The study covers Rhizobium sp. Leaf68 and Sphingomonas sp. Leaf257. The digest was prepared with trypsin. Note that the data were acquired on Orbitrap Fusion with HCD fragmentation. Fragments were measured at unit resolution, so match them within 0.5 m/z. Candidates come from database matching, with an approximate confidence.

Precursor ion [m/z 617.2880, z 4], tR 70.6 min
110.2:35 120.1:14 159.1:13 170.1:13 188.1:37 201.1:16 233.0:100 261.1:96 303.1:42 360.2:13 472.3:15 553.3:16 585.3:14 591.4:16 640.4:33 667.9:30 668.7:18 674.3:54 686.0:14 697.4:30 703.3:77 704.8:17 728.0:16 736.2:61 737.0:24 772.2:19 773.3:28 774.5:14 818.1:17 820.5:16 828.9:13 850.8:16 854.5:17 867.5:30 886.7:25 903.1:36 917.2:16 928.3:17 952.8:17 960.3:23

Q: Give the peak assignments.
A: a2 233.0, b2 261.1, y19^3 703.3, y20^3 or y13^2 736.2, y18^3 674.3, y2 303.1, imm. H 110.2, y17^3 640.4, y12^2 667.9, y16^2 886.7, y17^2 960.3, y14^2 772.2, y16^3 591.4, y15^3 553.3, imm. F 120.1, y15^2 828.9, b3 360.2

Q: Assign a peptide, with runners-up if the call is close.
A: MEVSTFDNAHSFRPM(ox)AGVVAHF (near certain)

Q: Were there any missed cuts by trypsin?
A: No site was missed.

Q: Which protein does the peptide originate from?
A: Opacity protein (N4G62_08545, A0ABU5LQ67, Sphingomonas sanguinis), residues 192 to 213.

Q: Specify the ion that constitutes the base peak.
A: m/z 233.0 is assigned as a2, that is, the first 2 residues (ME), charge 1+, minus CO.

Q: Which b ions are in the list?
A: b2 and b3.